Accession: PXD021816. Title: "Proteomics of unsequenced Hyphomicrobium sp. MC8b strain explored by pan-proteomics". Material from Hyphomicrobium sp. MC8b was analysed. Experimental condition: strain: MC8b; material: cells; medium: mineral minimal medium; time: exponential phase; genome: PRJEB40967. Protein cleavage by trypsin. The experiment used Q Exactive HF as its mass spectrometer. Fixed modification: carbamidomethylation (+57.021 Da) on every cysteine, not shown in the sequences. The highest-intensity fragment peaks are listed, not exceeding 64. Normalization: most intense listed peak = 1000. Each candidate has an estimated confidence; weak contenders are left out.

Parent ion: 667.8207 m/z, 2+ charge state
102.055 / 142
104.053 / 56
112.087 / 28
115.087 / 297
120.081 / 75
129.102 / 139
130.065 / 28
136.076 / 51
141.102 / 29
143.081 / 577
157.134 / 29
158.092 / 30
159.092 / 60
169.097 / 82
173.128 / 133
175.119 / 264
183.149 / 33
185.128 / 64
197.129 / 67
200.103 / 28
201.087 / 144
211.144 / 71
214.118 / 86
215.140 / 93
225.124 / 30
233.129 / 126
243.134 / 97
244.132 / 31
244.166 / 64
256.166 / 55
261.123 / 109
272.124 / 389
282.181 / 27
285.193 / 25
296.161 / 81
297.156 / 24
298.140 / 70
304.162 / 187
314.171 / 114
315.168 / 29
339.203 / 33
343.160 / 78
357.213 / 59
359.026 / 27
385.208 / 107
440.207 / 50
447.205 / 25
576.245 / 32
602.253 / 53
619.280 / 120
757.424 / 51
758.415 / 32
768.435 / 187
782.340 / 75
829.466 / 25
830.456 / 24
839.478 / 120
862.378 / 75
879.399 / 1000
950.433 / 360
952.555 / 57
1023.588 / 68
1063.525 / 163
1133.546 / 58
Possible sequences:
1) AAELAPYWEER, confident
PTMs: none
Backbone bonds with an ion: 8 of 10
Source protein: Beta-alanine--pyruvate transaminase (SAMN04488557_1915, A0A1I7NFI6)
Neutral mass: 1333.627 Da
Order not shown by the fragments: W8-E9
Assignments:
102.055  E immonium
112.087  R-NH3 immonium
115.087  a2
136.076  Y immonium
141.102  int AP-CO
143.081  b2
157.134  int LA-CO
158.092  y1-NH3
159.092  W immonium
169.097  int AP
175.119  y1
185.128  int LA
201.087  int AE
215.140  int EL-CO
225.124  int EL-H2O
233.129  int PY-CO
243.134  int EL
244.132  a3
261.123  int PY
272.124  b3
282.181  int LAP
296.161  int AEL-H2O
304.162  y2
314.171  int AEL
357.213  a4
385.208  b4
440.207  y6²⁺
447.205  int PYW
576.245  int PYWE
602.253  y4-NH3
619.280  y4
782.340  y5
862.378  y6-NH3
879.399  y6
950.433  y7
1063.525  y8
Apparently also in the isolation window: AAGIAIAPSPAALGR (2+, m/z 668.39): b3 200.103, y8 768.435, y9 839.478, y10 952.555, y11 1023.588